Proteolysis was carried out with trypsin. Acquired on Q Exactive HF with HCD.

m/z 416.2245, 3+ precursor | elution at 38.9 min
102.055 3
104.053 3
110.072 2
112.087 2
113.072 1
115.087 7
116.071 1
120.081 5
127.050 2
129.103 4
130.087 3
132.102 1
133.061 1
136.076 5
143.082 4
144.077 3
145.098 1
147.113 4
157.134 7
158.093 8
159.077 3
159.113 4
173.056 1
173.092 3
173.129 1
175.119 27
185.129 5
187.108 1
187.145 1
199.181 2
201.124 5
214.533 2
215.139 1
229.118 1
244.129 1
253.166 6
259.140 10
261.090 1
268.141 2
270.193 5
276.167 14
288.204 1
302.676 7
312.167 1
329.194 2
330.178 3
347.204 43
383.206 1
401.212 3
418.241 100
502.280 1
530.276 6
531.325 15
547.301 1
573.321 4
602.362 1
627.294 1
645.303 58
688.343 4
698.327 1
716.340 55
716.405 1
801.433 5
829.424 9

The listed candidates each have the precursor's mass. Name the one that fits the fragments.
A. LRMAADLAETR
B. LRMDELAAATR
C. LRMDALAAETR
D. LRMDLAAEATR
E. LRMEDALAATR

Pick E, LRMEDALAATR. Matched b and y ions: 4 for A, 9 for B, 4 for C, 5 for D and 11 for E.

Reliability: confident
Matched peaks: 102.055 E immonium, 104.053 M immonium, 112.087 R-17 immonium, 115.087 int. AA-28, 143.082 int. AA, 145.098 int. AT-28, 157.134 int. AL-28, 158.093 y1-17, 173.092 int. AT, 175.119 y1, 185.129 int. AL, 244.129 int. AAT, 253.166 b2-17, 259.140 y2-17, 261.090 int. ME, 270.193 b2, 276.167 y2, 329.194 y3-18, 330.178 y3-17, 347.204 y3, 401.212 y4-17, 418.241 y4, 502.280 a4, 530.276 b4, 531.325 y5, 602.362 y6, 627.294 b5-18, 645.303 b5, 688.343 a6, 698.327 b6-18, 716.340 b6, 801.433 a7, 829.424 b7